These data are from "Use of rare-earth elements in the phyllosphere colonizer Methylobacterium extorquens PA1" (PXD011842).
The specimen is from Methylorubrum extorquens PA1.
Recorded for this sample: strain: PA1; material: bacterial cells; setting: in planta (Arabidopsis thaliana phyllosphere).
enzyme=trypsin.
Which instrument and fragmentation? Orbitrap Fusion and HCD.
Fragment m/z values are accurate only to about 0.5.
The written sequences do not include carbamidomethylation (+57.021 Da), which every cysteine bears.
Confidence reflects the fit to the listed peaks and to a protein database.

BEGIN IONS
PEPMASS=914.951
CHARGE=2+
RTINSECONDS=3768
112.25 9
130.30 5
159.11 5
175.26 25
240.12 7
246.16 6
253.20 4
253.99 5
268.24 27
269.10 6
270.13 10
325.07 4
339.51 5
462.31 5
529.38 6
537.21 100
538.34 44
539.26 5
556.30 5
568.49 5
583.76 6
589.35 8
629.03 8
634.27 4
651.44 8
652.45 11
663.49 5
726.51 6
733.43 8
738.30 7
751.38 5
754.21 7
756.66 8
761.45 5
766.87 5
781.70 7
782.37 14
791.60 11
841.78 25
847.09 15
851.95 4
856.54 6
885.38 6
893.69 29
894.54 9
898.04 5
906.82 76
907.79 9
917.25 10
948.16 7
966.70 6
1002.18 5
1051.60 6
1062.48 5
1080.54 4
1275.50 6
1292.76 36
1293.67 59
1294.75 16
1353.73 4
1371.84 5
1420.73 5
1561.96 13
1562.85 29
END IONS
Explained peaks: {"b1": 112.25, "imm W": 159.11, "y1": 175.26, "a2": 240.12, "y2": 246.16, "b2": 268.24, "b5": 537.21, "b5 M+1": 538.34, "b6-NH3": 634.27, "b6": 651.44, "b7-H2O": 761.45, "y13++": 781.70, "y10": 1292.76, "y13": 1561.96}
Sequences that fit:
  (pyro)-QRPGDNKWSMTIWAR, probability 90%
Mods: cyclisation to pyroglutamate on the N-terminus
Molecular formula: C81H121N25O22S
Theoretical neutral mass: 1827.8839 Da
Explained intensity: 36%
Cleavages seen: 6 of 14
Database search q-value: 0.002
Measured neutral mass: 1827.887 Da